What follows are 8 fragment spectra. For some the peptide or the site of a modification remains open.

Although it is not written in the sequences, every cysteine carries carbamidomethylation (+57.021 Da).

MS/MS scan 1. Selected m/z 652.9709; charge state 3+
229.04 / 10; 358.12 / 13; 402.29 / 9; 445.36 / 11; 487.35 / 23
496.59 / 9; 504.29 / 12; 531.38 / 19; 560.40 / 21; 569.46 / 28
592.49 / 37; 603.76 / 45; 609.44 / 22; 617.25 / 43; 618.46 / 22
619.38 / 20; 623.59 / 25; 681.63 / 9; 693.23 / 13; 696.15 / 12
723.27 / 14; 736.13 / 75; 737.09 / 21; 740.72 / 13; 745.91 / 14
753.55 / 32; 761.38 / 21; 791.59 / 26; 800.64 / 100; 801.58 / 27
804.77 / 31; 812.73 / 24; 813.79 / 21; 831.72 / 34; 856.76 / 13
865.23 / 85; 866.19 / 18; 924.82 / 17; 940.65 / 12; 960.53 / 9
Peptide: [+42.0106]-DAEEWFFTKTEELNR (confidence 0.80)
Neutral mass: 1955.891 Da
Annotation: 229.04: b_2 | 358.12: b_3 | 402.29: y_3 | 445.36: y_7²⁺ | 531.38: y_4 | 569.46: y_9²⁺ | 736.13: y_11²⁺ | 761.38: y_6 | 791.59: y_12-H2O²⁺ | 800.64: y_12²⁺ | 865.23: y_13²⁺

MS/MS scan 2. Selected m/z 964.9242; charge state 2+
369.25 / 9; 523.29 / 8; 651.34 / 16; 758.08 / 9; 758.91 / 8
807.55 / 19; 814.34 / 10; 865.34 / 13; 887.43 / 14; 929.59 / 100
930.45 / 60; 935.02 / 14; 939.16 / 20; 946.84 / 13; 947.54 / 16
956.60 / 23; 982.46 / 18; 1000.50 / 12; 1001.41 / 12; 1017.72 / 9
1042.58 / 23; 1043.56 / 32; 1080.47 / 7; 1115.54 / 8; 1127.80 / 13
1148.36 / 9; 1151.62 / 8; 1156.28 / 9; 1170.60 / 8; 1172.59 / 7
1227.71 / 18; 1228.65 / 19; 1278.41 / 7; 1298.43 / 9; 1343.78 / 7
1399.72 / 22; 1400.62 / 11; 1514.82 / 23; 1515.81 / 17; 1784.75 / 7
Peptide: EADVDGDGQIN[+0.9840]YEEFVK (confidence 0.99)
Elemental formula: C83H121N19O34; Explained intensity: 59%; Neutral mass: 1927.834 Da
Annotation: 651.34: y_5 | 758.08: y_13²⁺ | 807.55: y_14²⁺ | 814.34: y_6 | 887.43: b_9 | 929.59: y_7 | 930.45: y_7 isotope | 982.46: b_10-H2O | 1000.50: b_10 | 1042.58: y_8 | 1115.54: b_11 | 1170.60: y_9 | 1227.71: y_10 | 1278.41: b_12 | 1399.72: y_12 | 1400.62: y_12 isotope | 1514.82: y_13 | 1515.81: y_13 isotope

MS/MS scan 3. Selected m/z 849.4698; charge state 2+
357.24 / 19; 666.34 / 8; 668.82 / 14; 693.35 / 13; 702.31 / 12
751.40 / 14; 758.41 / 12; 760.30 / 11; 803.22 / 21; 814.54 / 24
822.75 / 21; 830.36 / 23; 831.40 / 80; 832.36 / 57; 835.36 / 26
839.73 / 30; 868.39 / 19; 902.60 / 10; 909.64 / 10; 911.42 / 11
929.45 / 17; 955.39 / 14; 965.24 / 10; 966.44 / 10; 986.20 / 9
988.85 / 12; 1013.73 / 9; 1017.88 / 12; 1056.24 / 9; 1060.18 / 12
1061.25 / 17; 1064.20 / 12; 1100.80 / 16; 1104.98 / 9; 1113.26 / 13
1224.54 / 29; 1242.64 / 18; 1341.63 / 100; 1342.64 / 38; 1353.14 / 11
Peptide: [+27.9949]-GAIIGDTIVSGTEVPIK (confidence 0.35)
Neutral mass: 1696.925 Da
Annotation: 357.24: y_3 | 751.40: b_8-H2O | 830.36: y_8 | 868.39: b_9 | 911.42: y_9-H2O | 929.45: y_9 | 955.39: b_10 | 1224.54: b_13-H2O | 1242.64: b_13 | 1341.63: b_14 | 1342.64: b_14 isotope

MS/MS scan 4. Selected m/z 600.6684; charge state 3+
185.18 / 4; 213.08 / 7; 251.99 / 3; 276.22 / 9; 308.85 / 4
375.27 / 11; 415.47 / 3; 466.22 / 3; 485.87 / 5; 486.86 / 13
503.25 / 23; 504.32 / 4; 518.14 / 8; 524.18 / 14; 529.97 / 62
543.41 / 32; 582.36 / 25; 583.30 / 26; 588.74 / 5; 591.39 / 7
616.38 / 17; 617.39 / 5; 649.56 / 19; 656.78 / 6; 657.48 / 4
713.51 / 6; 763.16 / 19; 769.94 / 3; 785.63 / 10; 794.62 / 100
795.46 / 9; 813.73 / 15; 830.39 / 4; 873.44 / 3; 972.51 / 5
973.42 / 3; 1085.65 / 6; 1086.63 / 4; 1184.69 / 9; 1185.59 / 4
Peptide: LVPPSDFLTDVLQVTR (confidence 0.99)
Elemental formula: C82H134N20O25; Explained intensity: 63%; Neutral mass: 1798.983 Da
Annotation: 185.18: a_2 | 213.08: b_2 | 276.22: y_2 | 308.85: y_5²⁺ | 375.27: y_3 | 466.22: y_8²⁺ | 485.87: b_9²⁺ | 503.25: y_4 | 504.32: y_4 isotope | 543.41: b_10²⁺ | 591.39: b_6-H2O | 616.38: y_5 | 617.39: y_5 isotope | 649.56: b_12²⁺ | 713.51: b_13²⁺ | 763.16: b_14²⁺ | 785.63: y_14-H2O²⁺ | 794.62: y_14²⁺ | 813.73: b_15²⁺ | 830.39: y_7 | 1085.65: b_10 | 1086.63: b_10 isotope | 1184.69: b_11 | 1185.59: b_11 isotope

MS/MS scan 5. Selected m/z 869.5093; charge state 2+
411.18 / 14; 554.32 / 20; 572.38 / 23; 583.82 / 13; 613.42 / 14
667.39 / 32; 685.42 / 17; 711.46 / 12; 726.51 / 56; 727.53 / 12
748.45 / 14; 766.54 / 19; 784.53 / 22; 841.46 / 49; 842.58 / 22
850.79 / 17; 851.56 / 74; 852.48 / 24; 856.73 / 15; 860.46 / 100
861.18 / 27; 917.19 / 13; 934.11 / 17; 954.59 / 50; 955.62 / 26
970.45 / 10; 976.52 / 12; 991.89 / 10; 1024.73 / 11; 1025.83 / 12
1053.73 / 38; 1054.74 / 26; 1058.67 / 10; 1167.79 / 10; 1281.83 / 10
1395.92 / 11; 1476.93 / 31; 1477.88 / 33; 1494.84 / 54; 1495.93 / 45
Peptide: [+42.0106]-LSLTDIVIDINRVPK (confidence 0.80)
Neutral mass: 1737.004 Da
Annotation: 554.32: b_5-H2O | 572.38: b_5 | 583.82: y_10²⁺ | 613.42: y_5 | 667.39: b_6-H2O | 685.42: b_6 | 726.51: y_6 | 727.53: y_6 isotope | 766.54: b_7-H2O | 784.53: b_7 | 841.46: y_7 | 842.58: y_7 isotope | 860.46: prec-H2O²⁺ | 954.59: y_8 | 955.62: y_8 isotope | 1053.73: y_9 | 1054.74: y_9 isotope | 1281.83: y_11 | 1395.92: b_12 | 1476.93: b_13-H2O | 1477.88: b_13-NH3 or y_13-H2O | 1494.84: b_13 | 1495.93: y_13

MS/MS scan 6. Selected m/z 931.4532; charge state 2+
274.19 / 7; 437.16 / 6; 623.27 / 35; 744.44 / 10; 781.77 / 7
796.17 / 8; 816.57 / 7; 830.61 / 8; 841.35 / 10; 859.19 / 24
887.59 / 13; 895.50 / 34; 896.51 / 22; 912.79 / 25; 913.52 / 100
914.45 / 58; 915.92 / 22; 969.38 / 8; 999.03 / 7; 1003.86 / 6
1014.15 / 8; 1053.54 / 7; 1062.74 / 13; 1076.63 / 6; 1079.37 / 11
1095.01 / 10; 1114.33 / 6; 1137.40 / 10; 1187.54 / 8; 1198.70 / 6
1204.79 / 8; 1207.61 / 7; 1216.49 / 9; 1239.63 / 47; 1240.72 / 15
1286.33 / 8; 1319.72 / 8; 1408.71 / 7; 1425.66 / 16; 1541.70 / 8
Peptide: unidentified
Neutral mass: 1860.892 Da

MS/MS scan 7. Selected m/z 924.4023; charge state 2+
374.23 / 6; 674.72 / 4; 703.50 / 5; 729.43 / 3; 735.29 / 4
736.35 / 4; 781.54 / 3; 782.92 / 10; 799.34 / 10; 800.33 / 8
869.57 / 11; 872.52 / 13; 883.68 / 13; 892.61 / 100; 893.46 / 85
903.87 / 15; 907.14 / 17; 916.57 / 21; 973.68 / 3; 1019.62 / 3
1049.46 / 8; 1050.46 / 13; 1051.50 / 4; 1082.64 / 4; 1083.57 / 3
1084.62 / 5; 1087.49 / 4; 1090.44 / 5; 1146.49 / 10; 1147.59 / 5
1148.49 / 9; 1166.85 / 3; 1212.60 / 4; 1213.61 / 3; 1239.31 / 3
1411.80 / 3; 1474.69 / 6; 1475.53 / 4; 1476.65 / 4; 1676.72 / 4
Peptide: [+27.9949]-QESQSNPLHYM[+15.9949]DQAR (confidence 0.35)
Neutral mass: 1846.790 Da
Annotation: 374.23: y_3 | 799.34: y_6 or b_7 | 1049.46: y_8 or b_9 | 1146.49: y_9 | 1147.59: y_9 isotope | 1212.60: b_10 | 1213.61: b_10 isotope | 1474.69: b_12 | 1475.53: b_12 isotope

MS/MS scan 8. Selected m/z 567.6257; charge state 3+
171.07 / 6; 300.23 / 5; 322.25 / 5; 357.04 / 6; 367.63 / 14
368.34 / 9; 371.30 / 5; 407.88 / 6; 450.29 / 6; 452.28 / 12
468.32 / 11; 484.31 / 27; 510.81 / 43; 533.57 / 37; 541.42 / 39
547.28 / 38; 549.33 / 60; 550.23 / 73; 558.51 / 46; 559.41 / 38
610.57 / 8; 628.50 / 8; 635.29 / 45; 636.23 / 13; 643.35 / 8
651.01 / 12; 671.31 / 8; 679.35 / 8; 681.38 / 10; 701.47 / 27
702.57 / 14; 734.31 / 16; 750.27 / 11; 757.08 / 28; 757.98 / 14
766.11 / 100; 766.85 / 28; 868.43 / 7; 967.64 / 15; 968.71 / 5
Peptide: GIETKLPEVVNCS[+27.9949]AR (confidence 0.85)
Elemental formula: C71H121N21O25S; Explained intensity: 43%; Neutral mass: 1699.855 Da
Annotation: 171.07: b_2 | 300.23: b_3 | 367.63: y_6²⁺ | 468.32: y_12³⁺ | 484.31: b_9²⁺ | 533.57: b_10²⁺ | 635.29: y_5 | 636.23: y_5 isotope | 651.01: y_11²⁺ | 671.31: b_12²⁺ | 701.47: y_12²⁺ | 734.31: y_6 | 757.08: y_13-H2O²⁺ | 766.11: y_13²⁺ | 868.43: b_8 | 967.64: b_9 | 968.71: b_9 isotope

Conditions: Taxonomy: Arabidopsis thaliana. The protease used was trypsin. The measurements were made on LTQ Orbitrap Velos. Fragment tolerance: 0.5 m/z.